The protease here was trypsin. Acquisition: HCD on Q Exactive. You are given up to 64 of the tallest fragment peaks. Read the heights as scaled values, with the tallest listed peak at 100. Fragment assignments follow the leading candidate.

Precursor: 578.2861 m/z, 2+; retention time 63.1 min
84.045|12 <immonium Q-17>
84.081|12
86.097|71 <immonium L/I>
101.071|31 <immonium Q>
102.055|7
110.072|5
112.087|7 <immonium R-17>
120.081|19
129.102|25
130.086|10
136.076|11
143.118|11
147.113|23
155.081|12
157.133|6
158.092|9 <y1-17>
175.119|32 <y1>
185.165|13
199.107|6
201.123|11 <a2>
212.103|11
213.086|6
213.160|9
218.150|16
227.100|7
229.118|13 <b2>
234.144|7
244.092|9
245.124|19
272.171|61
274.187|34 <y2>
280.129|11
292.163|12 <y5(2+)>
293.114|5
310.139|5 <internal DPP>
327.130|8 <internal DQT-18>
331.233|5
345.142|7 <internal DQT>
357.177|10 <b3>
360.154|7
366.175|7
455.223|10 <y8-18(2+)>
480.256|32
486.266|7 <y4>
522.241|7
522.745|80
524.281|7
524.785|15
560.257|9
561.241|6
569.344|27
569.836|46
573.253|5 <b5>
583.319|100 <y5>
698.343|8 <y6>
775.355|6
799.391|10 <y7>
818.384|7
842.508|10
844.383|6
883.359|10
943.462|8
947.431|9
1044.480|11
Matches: {"LDQTDPPDVR": "near certain"}
Theoretical neutral mass: 1154.5568 Da
Mass error: +0.8 ppm
Intensity explained: 39%
Cleavages seen: 7 of 9
Residues whose order the peaks leave open: L1-D2, P7-D8